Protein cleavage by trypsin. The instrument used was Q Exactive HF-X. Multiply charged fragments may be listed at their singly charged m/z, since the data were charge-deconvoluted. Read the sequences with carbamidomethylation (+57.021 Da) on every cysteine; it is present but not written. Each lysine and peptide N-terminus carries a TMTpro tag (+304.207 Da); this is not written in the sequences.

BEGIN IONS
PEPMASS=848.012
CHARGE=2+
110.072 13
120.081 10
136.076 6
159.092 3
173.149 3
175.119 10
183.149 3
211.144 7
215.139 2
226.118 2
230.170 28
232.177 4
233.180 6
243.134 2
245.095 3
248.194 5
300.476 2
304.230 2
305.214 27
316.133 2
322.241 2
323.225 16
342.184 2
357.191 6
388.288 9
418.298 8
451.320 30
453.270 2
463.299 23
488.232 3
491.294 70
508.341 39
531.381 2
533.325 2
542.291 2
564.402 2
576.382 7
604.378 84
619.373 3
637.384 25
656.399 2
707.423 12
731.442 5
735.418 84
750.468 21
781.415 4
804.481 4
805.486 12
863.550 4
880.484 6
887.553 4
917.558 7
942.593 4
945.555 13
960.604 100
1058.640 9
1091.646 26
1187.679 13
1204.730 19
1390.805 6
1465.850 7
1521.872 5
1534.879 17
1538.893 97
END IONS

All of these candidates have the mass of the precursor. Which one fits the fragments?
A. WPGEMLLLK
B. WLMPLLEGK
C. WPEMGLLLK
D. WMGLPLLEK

(B)

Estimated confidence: high
Matched peaks:
159.092,immonium W
183.149,internal-PL-CO
211.144,internal-PL
215.139,internal-LE-CO
243.134,internal-LE
305.214,intact tag
342.184,internal-LMP
451.320,y1
453.270,internal-PLLE
463.299,a1
491.294,b1
508.341,y2
576.382,a2
604.378,b2
619.373,y3-H2O
637.384,y3
707.423,a3
735.418,b3
750.468,y4
863.550,y5
917.558,a5
942.593,y6-H2O
945.555,b5
960.604,y6
1058.640,b6
1091.646,y7
1187.679,b7
1204.730,y8